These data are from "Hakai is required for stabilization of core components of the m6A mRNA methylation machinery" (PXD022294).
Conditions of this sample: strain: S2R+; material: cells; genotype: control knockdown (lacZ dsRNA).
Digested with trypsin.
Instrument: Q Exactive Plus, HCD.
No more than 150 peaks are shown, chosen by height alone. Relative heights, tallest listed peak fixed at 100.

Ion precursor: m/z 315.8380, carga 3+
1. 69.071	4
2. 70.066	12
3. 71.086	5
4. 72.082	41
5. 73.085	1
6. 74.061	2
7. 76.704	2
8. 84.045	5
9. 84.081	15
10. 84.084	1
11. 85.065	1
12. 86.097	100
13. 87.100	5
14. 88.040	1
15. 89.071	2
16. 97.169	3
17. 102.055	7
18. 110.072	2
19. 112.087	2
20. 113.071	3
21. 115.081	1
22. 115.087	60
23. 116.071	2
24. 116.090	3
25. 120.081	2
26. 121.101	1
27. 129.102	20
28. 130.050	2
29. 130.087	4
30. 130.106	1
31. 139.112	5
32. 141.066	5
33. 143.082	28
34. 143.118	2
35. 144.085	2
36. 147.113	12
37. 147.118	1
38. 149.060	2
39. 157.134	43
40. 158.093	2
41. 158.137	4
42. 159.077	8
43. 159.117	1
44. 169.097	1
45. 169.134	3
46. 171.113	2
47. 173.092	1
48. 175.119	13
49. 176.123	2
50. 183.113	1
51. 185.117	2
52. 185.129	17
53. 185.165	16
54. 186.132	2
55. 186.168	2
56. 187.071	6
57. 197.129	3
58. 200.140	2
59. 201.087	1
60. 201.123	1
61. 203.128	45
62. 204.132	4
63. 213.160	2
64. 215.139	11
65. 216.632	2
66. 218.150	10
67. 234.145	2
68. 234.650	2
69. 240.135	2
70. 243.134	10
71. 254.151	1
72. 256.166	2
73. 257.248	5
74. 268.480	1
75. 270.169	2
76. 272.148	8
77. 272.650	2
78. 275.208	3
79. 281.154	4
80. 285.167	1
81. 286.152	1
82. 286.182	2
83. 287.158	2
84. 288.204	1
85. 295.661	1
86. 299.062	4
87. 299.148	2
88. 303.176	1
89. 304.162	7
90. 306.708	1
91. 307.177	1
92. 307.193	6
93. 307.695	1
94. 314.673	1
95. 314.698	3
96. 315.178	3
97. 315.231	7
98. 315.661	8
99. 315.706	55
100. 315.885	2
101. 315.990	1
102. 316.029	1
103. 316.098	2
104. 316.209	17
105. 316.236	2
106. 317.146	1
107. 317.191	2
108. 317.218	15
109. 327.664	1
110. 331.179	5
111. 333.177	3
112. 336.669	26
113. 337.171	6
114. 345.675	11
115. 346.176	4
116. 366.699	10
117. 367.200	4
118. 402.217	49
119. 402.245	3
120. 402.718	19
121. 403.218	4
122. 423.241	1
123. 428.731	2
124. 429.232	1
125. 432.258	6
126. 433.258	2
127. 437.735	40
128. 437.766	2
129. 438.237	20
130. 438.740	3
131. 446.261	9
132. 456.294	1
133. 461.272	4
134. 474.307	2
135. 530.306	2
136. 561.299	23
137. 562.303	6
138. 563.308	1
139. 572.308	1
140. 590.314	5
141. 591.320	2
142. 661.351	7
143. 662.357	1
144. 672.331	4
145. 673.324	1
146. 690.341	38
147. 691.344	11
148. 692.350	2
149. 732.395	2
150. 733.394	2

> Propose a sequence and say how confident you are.
AAIEEKER
Assignment confidence: secure

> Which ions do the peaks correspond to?
175.119 is y1, 304.162 is y2, 432.258 is y3, 216.632 is y3++, 561.299 is y4, 281.154 is y4++, 690.341 is y5, 345.675 is y5++, 402.217 is y6++, 268.480 is y6+++, 437.735 is y7++, 143.082 is b2, 256.166 is b3, 158.093 is y1-NH3, 286.152 is y2-H2O, 272.148 is y4-H2O++, 672.331 is y5-H2O, 336.669 is y5-H2O++, 428.731 is y7-H2O++, 115.087 is a2, 157.134 is int. AI-CO, 185.129 is int. AI, 215.139 is int. IE-CO, 243.134 is int. IE, 84.045 is imm(E-H2O), 84.081 is imm(K-NH3), 86.097 is imm(L/I), 102.055 is imm(E), 112.087 is imm(R-NH3), 87.100 is imm(L/I) M+1, 116.090 is a2 M+1, 144.085 is b2 M+1, 158.137 is int. AI-CO M+1, 176.123 is y1 M+1, 186.132 is int. AI M+1, 272.650 is y4-H2O++ M+1, 337.171 is y5-H2O++ M+1, 346.176 is y5++ M+1, 402.718 is y6++ M+1, 403.218 is y6++ M+2, 429.232 is y7-H2O++ M+1, 433.258 is y3 M+1, 438.237 is y7++ M+1, 438.740 is y7++ M+2, 562.303 is y4 M+1, 563.308 is y4 M+2, 691.344 is y5 M+1, 692.350 is y5 M+2